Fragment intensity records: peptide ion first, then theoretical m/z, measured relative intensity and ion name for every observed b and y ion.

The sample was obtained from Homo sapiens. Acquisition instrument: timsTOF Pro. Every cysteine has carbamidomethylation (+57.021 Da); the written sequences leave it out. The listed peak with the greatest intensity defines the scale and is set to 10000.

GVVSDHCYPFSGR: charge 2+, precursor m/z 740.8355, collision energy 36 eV
BEGIN PEAKS
	232.140   4900 [y2]
	343.198   7085 [b4]
	458.225   4702 [b5]
	466.241   6621 [y4]
	563.294   10000 [y5]
	595.283   8408 [b6]
	726.357   7749 [y6]
	755.314   4768 [b7]
	886.388   9204 [y7]
	918.377   8013 [b8]
	1023.447   2583 [y8]
	1138.474   7153 [y9]
	1162.499   3708 [b10]
	1225.505   3245 [y10]
	1306.552   6821 [b12]
END PEAKS

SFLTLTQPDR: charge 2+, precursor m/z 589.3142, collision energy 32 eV
BEGIN PEAKS
	235.108   4675 [b2]
	515.257   5610 [y4]
	729.389   4531 [y6]
	830.437   7554 [y7]
	943.521   10000 [y8]
END PEAKS

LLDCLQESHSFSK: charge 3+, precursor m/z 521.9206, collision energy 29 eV
BEGIN PEAKS
	381.213   7456 [y3]
	468.245   9575 [y4]
	605.304   4661 [y5]
	669.293   10000 [y11++]
	692.336   5762 [y6]
	709.324   6694 [b12++]
	725.835   9321 [y12++]
	821.379   6865 [y7]
	949.437   7798 [y8]
	1062.521   5850 [y9]
END PEAKS

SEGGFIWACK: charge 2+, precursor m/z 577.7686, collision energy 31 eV
BEGIN PEAKS
	217.082   4072 [b2]
	274.103   2520 [b3]
	307.143   5825 [y2]
	331.125   181 [b4]
	378.181   1331 [y3]
	478.193   3247 [b5]
	564.260   10000 [y4]
	591.277   2561 [b6]
	677.344   7461 [y5]
	777.357   1271 [b7]
	824.412   2178 [y6]
	848.394   1774 [b8]
	881.434   1915 [y7]
	938.455   5708 [y8]
	1067.498   1371 [y9]
END PEAKS

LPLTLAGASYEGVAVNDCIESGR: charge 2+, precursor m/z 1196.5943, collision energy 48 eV
BEGIN PEAKS
	538.360   4558 [b5]
	737.456   4558 [b8]
	824.488   7549 [b9]
	950.400   5308 [y8]
	1120.505   10000 [y10]
END PEAKS

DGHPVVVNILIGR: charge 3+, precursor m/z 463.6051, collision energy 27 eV
BEGIN PEAKS
	310.115   6357 [b3]
	345.224   5483 [y3]
	407.167   3420 [b4]
	458.309   4517 [y4]
	506.236   3948 [b5]
	571.393   4255 [y5]
	605.304   10000 [b6]
	685.436   4736 [y6]
	704.373   6055 [b7]
	784.504   2324 [y7]
	818.416   3420 [b8]
	931.500   2018 [b9]
END PEAKS

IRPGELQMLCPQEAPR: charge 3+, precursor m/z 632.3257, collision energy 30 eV
BEGIN PEAKS
	270.192   6450 [b2]
	343.209   4810 [y3]
	349.185   9834 [y6++]
	397.730   4753 [b7++]
	429.200   1530 [y7++]
	463.250   8359 [b8++]
	472.251   5684 [y4]
	519.792   3115 [b9++]
	553.309   5083 [b5]
	600.310   6177 [y5]
	666.393   2568 [b6]
	697.363   1694 [y6]
	794.452   4099 [b7]
	857.393   6284 [y7]
	925.492   10000 [b8]
	970.477   4646 [y8]
	1038.576   3279 [b9]
	1198.607   2896 [b10]
END PEAKS

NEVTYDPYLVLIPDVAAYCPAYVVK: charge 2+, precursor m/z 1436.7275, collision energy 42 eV
BEGIN PEAKS
	345.250   4768 [y3]
	676.403   3538 [y6]
	722.299   3000 [b6]
	836.433   7769 [y7]
	1141.571   3691 [y10]
	1420.736   3691 [b12]
	1452.719   5615 [y13]
	1565.803   10000 [y14]
END PEAKS